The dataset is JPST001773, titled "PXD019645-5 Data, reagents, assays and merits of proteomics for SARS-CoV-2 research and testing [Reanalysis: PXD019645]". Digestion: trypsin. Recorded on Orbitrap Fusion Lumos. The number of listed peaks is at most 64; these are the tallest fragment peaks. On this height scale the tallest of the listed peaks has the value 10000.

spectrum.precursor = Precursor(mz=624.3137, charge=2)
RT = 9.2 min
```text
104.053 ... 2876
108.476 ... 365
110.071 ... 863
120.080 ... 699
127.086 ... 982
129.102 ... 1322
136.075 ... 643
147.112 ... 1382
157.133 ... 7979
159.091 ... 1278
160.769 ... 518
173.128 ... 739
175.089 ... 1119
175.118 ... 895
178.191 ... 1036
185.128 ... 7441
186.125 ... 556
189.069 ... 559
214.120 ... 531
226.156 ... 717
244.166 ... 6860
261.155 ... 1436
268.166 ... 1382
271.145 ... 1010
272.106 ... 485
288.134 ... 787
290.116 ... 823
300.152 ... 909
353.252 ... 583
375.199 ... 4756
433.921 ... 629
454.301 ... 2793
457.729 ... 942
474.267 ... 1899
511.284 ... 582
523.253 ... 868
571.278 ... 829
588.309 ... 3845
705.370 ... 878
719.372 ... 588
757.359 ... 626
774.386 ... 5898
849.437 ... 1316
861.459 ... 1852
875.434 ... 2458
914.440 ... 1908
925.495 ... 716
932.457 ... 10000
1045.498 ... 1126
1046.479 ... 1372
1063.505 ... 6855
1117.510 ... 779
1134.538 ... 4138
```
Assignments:
147.112: y1
261.155: y3
375.199: y4
474.267: y5
588.309: y6
774.386: y7
875.434: y8
932.457: y9
1063.505: y10
1134.538: y11
185.128: b2
129.102: y1-H2O
186.125: y2-H2O
571.278: y6-NH3
757.359: y7-NH3
914.440: y9-H2O
457.729: y9-H2O++
1046.479: y10-NH3
523.253: y10-H2O++
1117.510: y11-NH3
157.133: a2
189.069: MG internal
214.120: NV internal
272.106: MGT-H2O internal
288.134: TW internal
290.116: MGT internal
104.053: imm(M)
159.091: imm(W)
Proposed sequence: IAMGTWNVNGGK
Chance of being right: 0.99
Modified residues: none | Chemical formula: C54H86N16O16S | Monoisotopic mass: 1246.6128 Da | Precursor mass error: +0.0 ppm | Backbone bonds with an ion: 10 of 11 | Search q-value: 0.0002 | Neutral mass: 1246.613 Da | Order not fixed by the main ion series: none